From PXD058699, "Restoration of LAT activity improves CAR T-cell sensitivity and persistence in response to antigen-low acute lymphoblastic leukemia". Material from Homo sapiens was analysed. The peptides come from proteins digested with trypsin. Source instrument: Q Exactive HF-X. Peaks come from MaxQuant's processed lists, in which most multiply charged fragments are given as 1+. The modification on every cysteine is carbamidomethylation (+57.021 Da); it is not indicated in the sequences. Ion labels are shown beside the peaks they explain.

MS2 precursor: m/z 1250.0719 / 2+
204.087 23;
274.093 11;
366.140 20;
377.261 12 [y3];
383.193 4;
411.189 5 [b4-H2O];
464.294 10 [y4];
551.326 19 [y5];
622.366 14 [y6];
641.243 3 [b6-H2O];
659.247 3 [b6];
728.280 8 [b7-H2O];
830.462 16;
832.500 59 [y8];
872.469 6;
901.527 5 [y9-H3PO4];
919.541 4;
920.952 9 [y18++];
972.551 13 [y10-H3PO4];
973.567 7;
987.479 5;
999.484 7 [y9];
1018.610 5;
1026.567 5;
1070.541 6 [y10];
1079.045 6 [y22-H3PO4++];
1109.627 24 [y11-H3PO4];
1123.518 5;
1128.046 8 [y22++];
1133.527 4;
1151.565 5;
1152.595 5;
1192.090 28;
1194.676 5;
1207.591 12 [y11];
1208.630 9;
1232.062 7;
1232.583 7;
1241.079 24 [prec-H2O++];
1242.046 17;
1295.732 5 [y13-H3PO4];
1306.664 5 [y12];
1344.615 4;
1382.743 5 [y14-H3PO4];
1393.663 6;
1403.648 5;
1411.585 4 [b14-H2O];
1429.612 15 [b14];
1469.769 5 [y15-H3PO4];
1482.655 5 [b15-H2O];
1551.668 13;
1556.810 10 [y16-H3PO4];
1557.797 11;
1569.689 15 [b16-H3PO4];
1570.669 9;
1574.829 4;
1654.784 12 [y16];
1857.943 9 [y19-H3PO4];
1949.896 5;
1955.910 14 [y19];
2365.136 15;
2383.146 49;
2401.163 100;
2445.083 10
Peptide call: EDALDDSVSSSSVHAS[+79.9663]PLASSPVR[+6.0201] (99%)
Modified residues: phosphorylation on S16 and a heavy SILAC label on R24
Elemental formula: C93[13C]6H162N29O44P
Monoisotopic mass: 2498.1269 Da
Error: +0.9 ppm
Intensity explained: 45%
Backbone bonds with an ion: 13 of 23
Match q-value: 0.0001
Precursor neutral mass: 2498.129 Da